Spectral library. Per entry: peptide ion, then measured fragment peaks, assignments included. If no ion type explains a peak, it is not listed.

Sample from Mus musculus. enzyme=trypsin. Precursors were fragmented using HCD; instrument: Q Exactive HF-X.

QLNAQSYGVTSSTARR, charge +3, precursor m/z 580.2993
136.076 10 imm. Y
175.119 23 y1
214.155 35 a2
224.139 16 b2-H2O
225.123 15 b2-NH3
242.150 10 b2
308.124 4 internal-SYG
338.182 7 b3-H2O
339.166 43 b3-NH3
389.711 5 y7 2+
409.220 3 b4-H2O
410.203 17 b4-NH3
467.757 21 y9 2+
574.296 59 precursor-H2O 3+
592.804 73 y11 2+
648.323 22 y12-NH3 2+
656.834 46 y12 2+
692.352 48 y13 2+
740.862 13 y14-NH3 2+
749.373 100 y14 2+
761.392 10 y7-NH3
805.915 13 y15 2+
844.393 3 b8-H2O
917.477 6 y9-NH3
934.501 3 y9
943.458 1 b9-H2O
1080.541 2 y10-NH3
1184.593 1 y11
Estimated probability: 99%

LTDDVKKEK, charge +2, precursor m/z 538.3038
84.045 4 imm. E-H2O
84.082 40 imm. K-NH3
86.097 100 imm. L/I
129.103 97 y1-H2O
130.087 30 y1-NH3
147.113 53 y1
187.145 60 a2
215.140 39 b2
258.146 11 y2-H2O
276.157 13 y2
312.156 6 b3-H2O
330.169 4 b3
332.111 9 internal-TDD
373.725 4 y6 2+
386.241 6 y3-H2O
404.251 18 y3
431.240 11 y7 2+
472.756 14 y8-H2O 2+
481.762 44 y8 2+
631.416 13 y5
746.438 17 y6
843.455 6 y7-H2O
861.471 44 y7
929.496 4 b8
962.516 25 y8
Estimated probability: 99%